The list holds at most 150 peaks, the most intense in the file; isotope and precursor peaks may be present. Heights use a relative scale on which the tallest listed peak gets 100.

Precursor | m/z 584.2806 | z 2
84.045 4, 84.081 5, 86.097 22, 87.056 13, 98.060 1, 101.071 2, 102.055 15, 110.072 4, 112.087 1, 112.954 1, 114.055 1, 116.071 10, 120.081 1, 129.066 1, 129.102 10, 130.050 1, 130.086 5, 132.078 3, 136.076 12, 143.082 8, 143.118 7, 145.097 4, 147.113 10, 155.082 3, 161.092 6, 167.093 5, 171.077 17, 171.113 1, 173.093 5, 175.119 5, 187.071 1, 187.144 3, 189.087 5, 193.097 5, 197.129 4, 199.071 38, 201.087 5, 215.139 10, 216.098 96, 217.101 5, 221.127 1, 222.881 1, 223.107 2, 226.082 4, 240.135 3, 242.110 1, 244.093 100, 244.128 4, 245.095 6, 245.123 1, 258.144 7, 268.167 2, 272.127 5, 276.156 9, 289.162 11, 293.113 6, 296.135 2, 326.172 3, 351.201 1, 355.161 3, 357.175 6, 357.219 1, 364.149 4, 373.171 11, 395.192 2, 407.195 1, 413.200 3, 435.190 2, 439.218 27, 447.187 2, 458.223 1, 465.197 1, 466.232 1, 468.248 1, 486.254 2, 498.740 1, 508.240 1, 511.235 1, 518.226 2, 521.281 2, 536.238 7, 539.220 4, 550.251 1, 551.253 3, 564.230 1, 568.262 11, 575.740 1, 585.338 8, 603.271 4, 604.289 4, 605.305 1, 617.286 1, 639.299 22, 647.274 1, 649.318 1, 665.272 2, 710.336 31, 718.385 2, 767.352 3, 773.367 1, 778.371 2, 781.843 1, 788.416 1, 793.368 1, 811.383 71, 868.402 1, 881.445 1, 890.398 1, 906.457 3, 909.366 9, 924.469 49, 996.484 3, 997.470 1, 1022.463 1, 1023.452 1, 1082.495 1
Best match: (+57.02)-GEITAAEYEK (prob. 0.50); alternatively GE(+57.02)ITAAEYEK (prob. 0.20)
Observed mass: 1166.547 Da
Fragment ions (best match):
147.11	y_1
276.16	y_2
439.22	y_3
568.26	y_4
639.30	y_5
710.34	y_6
811.38	y_7
924.47	y_8
244.09	b_2
357.18	b_3
458.22	b_4
129.10	y_1-H2O
130.09	y_1-NH3
258.14	y_2-H2O
550.25	y_4-H2O
793.37	y_7-H2O
906.46	y_8-H2O
226.08	b_2-H2O
87.06	a_1
216.10	a_2
143.08	internal AA
145.10	internal TA-CO
155.08	internal TA-H2O
173.09	internal TA
187.14	internal IT-CO
197.13	internal IT-H2O
201.09	internal AE
215.14	internal IT
244.13	internal TAA
272.13	internal AAE
293.11	internal EY
364.15	internal AEY
373.17	internal TAAE
435.19	internal AAEY
84.05	imm. E-H2O
84.08	imm. K-NH3
86.10	imm. L/I
102.06	imm. E
136.08	imm. Y
217.10	a_2 isotope
245.10	b_2 isotope

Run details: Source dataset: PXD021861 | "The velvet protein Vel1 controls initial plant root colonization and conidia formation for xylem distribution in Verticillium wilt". Sample from Verticillium dahliae JR2. The sample: strain: JR2; material: mycelium; medium: potato dextrose medium; time: 72 h growth; extract: GFP-Trap affinity pull-down. Cleaved with trypsin. Source instrument: Q Exactive HF. The peak lists were processed by MaxQuant, which moves fragments of known charge to their 1+ m/z.